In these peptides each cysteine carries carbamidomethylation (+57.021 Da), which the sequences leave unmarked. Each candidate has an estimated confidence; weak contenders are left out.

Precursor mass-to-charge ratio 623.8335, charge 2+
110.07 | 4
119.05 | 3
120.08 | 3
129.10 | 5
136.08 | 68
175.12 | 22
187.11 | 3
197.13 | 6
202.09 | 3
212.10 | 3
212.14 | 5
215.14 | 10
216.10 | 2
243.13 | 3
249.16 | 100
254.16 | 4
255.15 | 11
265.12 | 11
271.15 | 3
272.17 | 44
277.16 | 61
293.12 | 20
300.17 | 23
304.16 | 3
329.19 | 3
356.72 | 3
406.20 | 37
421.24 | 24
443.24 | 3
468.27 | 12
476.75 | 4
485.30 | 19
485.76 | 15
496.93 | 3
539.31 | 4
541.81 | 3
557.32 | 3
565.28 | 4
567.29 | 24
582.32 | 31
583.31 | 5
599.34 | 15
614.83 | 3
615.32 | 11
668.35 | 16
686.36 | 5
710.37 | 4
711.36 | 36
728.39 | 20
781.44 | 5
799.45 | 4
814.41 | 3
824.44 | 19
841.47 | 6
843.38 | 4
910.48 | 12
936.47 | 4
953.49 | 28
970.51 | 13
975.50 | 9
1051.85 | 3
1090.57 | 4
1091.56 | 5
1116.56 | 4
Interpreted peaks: 175.12 y1; 272.17 y2; 485.30 y4; 599.34 y5; 300.17 y5(2+); 728.39 y6; 841.47 y7; 421.24 y7(2+); 970.51 y8; 485.76 y8(2+); 567.29 y9(2+); 277.16 b2; 406.20 b3; 975.50 b8; 254.16 y2-H2O; 255.15 y2-NH3; 468.27 y4-NH3; 582.32 y5-NH3; 710.37 y6-H2O; 711.36 y6-NH3; 824.44 y7-NH3; 953.49 y8-NH3; 476.75 y8-H2O(2+); 1116.56 y9-NH3; 249.16 a2; 614.83 p-H2O(2+); 615.32 p-NH3(2+); 215.14 EI-CO internal; 243.13 EI internal; 265.12 YE-CO internal; 293.12 YE internal; 136.08 immonium Y
First choice: LYEIENGRPR (99%)
Modified residues: none | Formula: C54H87N17O17 | Calculated mass: 1245.6466 Da | Precursor error: +4.7 ppm | Explained intensity: 84% | Bond coverage: 8 of 9 | Species: Homo sapiens | Observed mass: 1245.652 Da | Stretches of unproven order: G7-R8

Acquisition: Sampled organism(s): Homo sapiens. The fragmentation method was HCD.